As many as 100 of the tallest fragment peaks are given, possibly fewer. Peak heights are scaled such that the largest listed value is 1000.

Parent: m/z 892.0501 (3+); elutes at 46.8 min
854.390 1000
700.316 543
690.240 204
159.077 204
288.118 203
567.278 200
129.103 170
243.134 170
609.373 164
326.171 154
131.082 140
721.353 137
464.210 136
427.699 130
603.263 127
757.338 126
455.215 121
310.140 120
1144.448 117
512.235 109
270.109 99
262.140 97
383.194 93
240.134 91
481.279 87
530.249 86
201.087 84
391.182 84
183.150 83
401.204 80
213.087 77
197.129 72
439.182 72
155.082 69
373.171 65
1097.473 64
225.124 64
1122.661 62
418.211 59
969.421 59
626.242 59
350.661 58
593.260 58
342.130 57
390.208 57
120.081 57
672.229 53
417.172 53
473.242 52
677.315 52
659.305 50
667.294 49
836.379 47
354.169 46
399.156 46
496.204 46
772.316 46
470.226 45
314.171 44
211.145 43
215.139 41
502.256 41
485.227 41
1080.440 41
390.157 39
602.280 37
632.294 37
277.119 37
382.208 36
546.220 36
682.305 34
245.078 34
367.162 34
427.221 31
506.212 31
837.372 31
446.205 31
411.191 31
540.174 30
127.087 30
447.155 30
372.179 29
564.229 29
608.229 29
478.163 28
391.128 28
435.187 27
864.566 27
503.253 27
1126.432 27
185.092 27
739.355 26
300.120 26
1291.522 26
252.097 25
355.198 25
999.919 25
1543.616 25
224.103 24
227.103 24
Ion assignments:
ion	m/z
y(8)	854.390
y(6)	700.316
b(2)	159.077
b(3)	288.118
int. PPDEK	567.278
int. EL	243.134
int. PLD	326.171
a(2)	131.082
y(8)^2+	427.699
y(5)	603.263
y(7)	757.338
int. PLDE	455.215
int. PPD	310.140
b(5)-18	512.235
b(3)-18	270.109
y(2)	262.140
b(4)-18	383.194
b(5)	530.249
int. AE	201.087
y(3)	391.182
int. PL-28	183.150
b(4)	401.204
int. PD	213.087
int. PPDE	439.182
int. PG	155.082
y(3)-18	373.171
y(11)	1097.473
int. EL-18	225.124
y(9)	969.421
y(6)^2+	350.661
int. PGPPDE	593.260
int. DEP	342.130
immonium F	120.081
int. FPLD	473.242
b(6)	677.315
b(6)-18	659.305
int. PLDEPD	667.294
y(8)-18	836.379
int. ELE-18	354.169
y(15)^2+	772.316
int. PDEK	470.226
int. AEL	314.171
int. PL	211.145
int. EL-28	215.139
y(11)-17	1080.440
int. EF	277.119
y(6)-18	682.305
int. DE	245.078
int. DPGP	367.162
y(4)	506.212
int. PG-28	127.087
int. PDSM(ox)	447.155
int. ELE	372.179
int. M(ox)GAD	391.128
int. PD-28	185.092
int. PDS	300.120
y(15)	1543.616
int. EP	227.103
Top hit: SAELEFPLDEPDSM(ox)GADPGPPDEKD (99%)
Error: +0.3 ppm | Matched intensity: 71% | Backbone bonds with an ion: 15 of 24 | Source protein: Microprocessor complex subunit DGCR8 (DGCR8, Q8WYQ5) | Protein positions: 385-409 | Taxon: Homo sapiens | Measured neutral mass: 2673.128 Da | Order not fixed by the main ion series: S1-A2, P7-E10, P11-M14, G15-A16, K24-D25

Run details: The biological source of the sample is Homo sapiens. MS/MS fragmentation: HCD.